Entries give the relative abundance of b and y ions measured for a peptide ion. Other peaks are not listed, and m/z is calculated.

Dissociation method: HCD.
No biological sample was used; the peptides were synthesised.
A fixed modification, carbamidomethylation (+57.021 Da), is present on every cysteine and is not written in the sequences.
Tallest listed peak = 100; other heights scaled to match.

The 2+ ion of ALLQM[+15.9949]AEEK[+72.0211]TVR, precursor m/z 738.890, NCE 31
175.119	68	y1
185.128	100	b2
274.187	10	y2
298.213	36	b3
375.235	20	y3
452.740	2	y7++
526.258	14	y8++
575.351	10	y4
590.287	2	y9++
704.394	29	y5
773.386	1	b7
833.436	32	y6
904.473	58	y7
1051.509	28	y8

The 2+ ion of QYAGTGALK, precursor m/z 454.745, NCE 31
147.113	71	y1
245.155	4	y5++
260.197	26	y2
292.129	10	b2
309.184	3	y7++
331.234	4	y3
363.166	6	b3
388.255	26	y4
489.303	31	y5
521.235	1	b5
546.325	95	y6
617.362	100	y7
762.378	1	b8
780.425	6	y8

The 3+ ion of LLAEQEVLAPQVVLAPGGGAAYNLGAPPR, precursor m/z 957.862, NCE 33
175.119	9	y1
227.175	6	b2
272.172	2	y2
298.213	3	b3
369.224	22	y3
440.262	4	y4
497.283	7	y5
610.367	2	y6
649.336	24	y14++
684.356	4	b6
684.855	2	y15++
724.410	3	y7
783.425	9	b7
887.473	8	y8
896.509	13	b8
958.510	15	y9
967.546	28	b9
1029.548	3	y10
1086.569	8	y11
1143.591	8	y12
1192.657	9	b11
1200.612	10	y13
1291.726	3	b12
1297.665	100	y14
1368.702	14	y15
1481.786	7	y16
1580.854	2	y17

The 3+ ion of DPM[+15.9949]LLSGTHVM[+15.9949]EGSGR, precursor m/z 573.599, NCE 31
175.119	100	y1
213.087	27	b2
232.140	2	y2
253.122	41	y5++
319.172	70	y3
360.122	31	b3
376.194	18	y4
444.703	14	y8++
473.206	11	b4
505.237	21	y5
523.738	35	y10++
534.263	12	b10++
567.254	57	y11++
586.291	5	b5
623.796	64	y12++
652.272	13	y6
680.338	49	y13++
751.340	4	y7
802.382	1	y15++
831.392	8	b8
888.399	4	y8
989.447	2	y9
1046.468	8	y10
1133.500	2	y11

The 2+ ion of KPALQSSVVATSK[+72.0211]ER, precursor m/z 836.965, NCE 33
175.119	36	y1
226.155	19	b2
297.192	12	b3
410.276	21	b4
538.335	12	b5
591.310	20	y4
625.367	6	b6
692.357	8	y5
712.399	8	b7
763.394	37	y6
772.918	34	y14++
811.467	5	b8
862.463	44	y7
910.536	10	b9
961.531	23	y8
981.573	6	b10
1048.563	42	y9
1135.595	100	y10
1263.654	82	y11
1376.738	47	y12
1447.775	49	y13
1544.828	37	y14

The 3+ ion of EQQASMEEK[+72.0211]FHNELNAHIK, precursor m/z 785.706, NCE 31
147.113	37	y1
258.108	75	b2
260.197	31	y2
386.167	16	b3
397.256	41	y3
457.204	13	b4
468.293	15	y4
538.286	3	y9++
544.236	2	b5
567.243	2	b9++
582.336	22	y5
611.820	5	y10++
695.420	14	y6
711.878	12	y11++
766.328	3	b12++
776.399	47	y12++
824.462	7	y7
840.921	26	y13++
906.441	79	y14++
938.505	28	y8
949.957	100	y15++
985.475	79	y16++
1049.505	20	y17++
1075.564	37	y9
1222.633	34	y10
1417.605	1	b11
1422.749	1	y11

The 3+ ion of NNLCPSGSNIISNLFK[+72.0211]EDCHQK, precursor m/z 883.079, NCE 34
147.113	14	y1
229.093	100	b2
275.171	7	y2
342.177	77	b3
412.230	10	y3
1057.473	7	b10

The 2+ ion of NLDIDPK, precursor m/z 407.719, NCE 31
147.113	17	y1
228.134	17	b2
244.166	100	y2
294.155	1	y5++
343.161	6	b3
359.193	6	y3
456.245	1	b4
472.277	7	y4
571.272	3	b5
587.304	29	y5
668.325	1	b6
700.388	10	y6

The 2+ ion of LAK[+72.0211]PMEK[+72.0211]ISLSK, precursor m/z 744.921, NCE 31
147.113	34	y1
185.128	12	b2
234.145	12	y2
347.229	3	y3
385.245	71	b3
434.261	7	y4
438.755	1	y7++
504.276	5	y8++
547.345	6	y5
552.802	22	y9++
628.352	46	b10++
652.860	35	y10++
688.379	1	y11++
747.461	5	y6
876.504	8	y7
1007.544	5	y8
1104.597	100	y9
1142.613	1	b9
1304.713	4	y10
1342.729	1	b11